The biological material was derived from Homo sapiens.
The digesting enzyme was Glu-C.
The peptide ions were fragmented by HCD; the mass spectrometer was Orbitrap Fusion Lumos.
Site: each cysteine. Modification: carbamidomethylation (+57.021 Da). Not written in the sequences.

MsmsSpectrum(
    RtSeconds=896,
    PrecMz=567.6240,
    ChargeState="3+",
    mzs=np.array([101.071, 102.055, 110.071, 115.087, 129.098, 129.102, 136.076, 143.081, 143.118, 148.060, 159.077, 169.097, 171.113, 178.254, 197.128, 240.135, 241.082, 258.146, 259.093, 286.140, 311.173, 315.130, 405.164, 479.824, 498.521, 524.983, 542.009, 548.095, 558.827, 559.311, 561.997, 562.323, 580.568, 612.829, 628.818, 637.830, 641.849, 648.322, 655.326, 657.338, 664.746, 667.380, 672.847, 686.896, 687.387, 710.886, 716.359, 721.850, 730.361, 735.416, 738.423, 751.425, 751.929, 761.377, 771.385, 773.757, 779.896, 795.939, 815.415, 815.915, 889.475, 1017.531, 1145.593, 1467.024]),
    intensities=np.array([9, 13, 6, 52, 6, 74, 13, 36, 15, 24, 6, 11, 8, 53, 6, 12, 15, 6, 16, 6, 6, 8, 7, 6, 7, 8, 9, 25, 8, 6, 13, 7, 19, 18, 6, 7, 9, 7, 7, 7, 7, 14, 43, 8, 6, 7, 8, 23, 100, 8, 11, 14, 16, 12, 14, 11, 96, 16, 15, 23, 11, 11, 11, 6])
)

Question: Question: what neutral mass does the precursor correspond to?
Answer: 1699.850 Da, the result of (m/z minus 1.00728) times 3.

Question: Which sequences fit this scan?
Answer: AAVDAQQQKRSIQEE [confident]

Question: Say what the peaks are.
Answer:
immonium Q	101.071
immonium E	102.055
a2	115.087
b2	143.081
int. AV-CO	143.118
y1	148.060
int. AV	171.113
y2-H2O	259.093
int. AVD	286.140
int. DAQ	315.130
y3	405.164
y10-NH3++	628.818
y11++	672.847
y12-NH3++	721.850
y12++	730.361
y6	761.377
y13-NH3++	771.385
y13++	779.896
y14++	815.415
y14++ isotope	815.915
y7	889.475
y8	1017.531
y9	1145.593

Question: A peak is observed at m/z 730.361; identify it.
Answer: Identity of m/z 730.361: y12++ - the last 12 residues (DAQQQKRSIQEE), charge 2+.